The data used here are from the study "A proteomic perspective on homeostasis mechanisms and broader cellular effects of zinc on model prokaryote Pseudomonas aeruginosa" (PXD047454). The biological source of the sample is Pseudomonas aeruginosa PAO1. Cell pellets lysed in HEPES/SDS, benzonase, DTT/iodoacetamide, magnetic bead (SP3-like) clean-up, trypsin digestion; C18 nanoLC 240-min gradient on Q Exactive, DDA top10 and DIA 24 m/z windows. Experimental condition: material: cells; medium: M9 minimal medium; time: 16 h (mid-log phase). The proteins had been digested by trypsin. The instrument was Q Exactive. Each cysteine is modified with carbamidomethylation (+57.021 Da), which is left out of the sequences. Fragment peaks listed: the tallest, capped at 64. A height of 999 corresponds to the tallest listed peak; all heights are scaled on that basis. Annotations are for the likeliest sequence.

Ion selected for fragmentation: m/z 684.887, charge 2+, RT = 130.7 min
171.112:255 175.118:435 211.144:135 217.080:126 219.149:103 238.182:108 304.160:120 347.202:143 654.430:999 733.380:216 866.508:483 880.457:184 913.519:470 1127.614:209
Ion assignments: 171.112: b2 | 175.118: y1 | 654.430: y6 | 866.508: y8 | 1127.614: y11
Sequence: VAAGGFPDPAVIVR
Confidence: 0.90
Modified residues: none
Molecular formula: C63H101N17O17
Explained intensity: 60%
Protein's organism: Pseudomonas aeruginosa
Measured neutral mass: 1367.759 Da